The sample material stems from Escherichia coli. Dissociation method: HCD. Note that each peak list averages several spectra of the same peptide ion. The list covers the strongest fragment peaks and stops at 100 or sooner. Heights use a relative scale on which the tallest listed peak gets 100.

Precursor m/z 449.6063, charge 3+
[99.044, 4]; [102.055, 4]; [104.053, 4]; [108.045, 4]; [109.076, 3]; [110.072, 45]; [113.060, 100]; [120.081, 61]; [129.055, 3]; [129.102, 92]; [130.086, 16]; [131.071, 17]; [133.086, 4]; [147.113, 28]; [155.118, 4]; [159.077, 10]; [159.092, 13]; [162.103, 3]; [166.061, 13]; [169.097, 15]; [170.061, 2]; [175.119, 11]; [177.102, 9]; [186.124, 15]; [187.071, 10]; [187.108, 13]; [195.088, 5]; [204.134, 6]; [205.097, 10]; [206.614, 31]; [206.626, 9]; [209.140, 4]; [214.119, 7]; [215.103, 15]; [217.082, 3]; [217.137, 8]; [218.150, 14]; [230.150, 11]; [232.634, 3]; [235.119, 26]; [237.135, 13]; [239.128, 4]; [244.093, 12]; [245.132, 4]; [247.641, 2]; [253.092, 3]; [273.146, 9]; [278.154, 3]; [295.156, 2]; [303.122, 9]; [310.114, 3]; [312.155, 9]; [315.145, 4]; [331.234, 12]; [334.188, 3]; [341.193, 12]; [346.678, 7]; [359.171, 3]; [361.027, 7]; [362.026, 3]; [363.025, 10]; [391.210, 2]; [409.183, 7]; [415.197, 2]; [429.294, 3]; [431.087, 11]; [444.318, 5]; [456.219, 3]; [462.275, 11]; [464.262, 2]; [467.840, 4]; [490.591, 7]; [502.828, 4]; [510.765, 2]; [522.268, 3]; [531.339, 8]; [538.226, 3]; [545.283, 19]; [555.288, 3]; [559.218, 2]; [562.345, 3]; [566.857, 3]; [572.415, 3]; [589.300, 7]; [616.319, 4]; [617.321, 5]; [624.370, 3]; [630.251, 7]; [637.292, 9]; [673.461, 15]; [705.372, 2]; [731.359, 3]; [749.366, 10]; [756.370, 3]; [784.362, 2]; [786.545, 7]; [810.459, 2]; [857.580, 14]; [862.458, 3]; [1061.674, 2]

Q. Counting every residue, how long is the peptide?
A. Its length is 13 residues.

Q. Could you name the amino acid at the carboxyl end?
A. K, that is, lysine.

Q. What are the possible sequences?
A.
1) VDAGFAITKIALK (secure)

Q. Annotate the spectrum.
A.
- 147.113: y1
- 331.234: y3
- 444.318: y4
- 572.415: y5
- 673.461: y6
- 786.545: y7
- 857.580: y8
- 429.294: y8^2
- 502.828: y9^2
- 1061.674: y10
- 531.339: y10^2
- 566.857: y11^2
- 624.370: y12^2
- 215.103: b2
- 129.102: y1-H2O
- 130.086: y1-NH3
- 187.108: a2
- 244.093: internal-DAG
- 120.081: immonium F

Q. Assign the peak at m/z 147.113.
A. That peak, m/z 147.113, is y1: the last residue (K), charge 1+.

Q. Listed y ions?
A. y1, y3, y4, y5, y6, y7, y8, y9, y10, y11 and y12.

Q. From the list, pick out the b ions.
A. b2.

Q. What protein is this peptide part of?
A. Peroxiredoxin OsmC (osmC, P0C0L2), residues 89 to 101.